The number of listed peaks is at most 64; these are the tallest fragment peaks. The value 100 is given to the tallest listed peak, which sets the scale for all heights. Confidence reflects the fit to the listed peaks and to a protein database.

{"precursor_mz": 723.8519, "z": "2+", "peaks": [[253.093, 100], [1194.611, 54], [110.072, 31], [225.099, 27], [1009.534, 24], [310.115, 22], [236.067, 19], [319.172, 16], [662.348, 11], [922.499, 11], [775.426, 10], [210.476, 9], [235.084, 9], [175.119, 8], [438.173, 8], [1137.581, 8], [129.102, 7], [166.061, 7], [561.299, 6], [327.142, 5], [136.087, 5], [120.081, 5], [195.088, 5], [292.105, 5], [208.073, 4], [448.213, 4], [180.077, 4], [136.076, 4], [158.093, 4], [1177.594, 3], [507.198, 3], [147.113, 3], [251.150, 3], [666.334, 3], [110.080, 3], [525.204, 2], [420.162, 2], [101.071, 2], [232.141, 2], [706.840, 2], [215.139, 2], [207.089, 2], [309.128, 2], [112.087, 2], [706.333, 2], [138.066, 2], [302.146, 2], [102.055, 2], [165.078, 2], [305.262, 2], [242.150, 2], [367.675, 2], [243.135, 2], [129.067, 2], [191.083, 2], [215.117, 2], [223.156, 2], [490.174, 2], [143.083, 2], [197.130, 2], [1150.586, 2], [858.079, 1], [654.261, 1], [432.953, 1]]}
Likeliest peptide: DHGQSFLTLESGR [confident]
Mods: none; Chemical formula: C61H95N19O22; Calculated monoisotopic mass: 1445.6899 Da; Bond coverage: 12 of 12; Taxon: Cupriavidus necator; Order taken from the database: none
Peak annotations:
175.119 → y1
232.141 → y2
319.172 → y3
448.213 → y4
561.299 → y5
662.348 → y6
775.426 → y7
922.499 → y8
1009.534 → y9
1137.581 → y10
1194.611 → y11
666.334 → y12++
253.093 → b2
310.115 → b3
438.173 → b4
525.204 → b5
158.093 → y1-NH3
215.117 → y2-NH3
302.146 → y3-NH3
1177.594 → y11-NH3
235.084 → b2-H2O
292.105 → b3-H2O
420.162 → b4-H2O
507.198 → b5-H2O
654.261 → b6-H2O
225.099 → a2
195.088 → internal HG
197.130 → internal LT-H2O
215.139 → internal LT
243.135 → internal LE
101.071 → Q immonium
102.055 → E immonium
110.072 → H immonium
112.087 → R-NH3 immonium
120.081 → F immonium

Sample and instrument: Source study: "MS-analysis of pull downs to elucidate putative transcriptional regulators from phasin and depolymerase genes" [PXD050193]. Sample organism: Cupriavidus necator H16. Cleaved with trypsin. The mass spectrometer used for acquisition was Q Exactive HF. Fragment peaks have been charge-reduced to 1+ wherever their charge could be determined.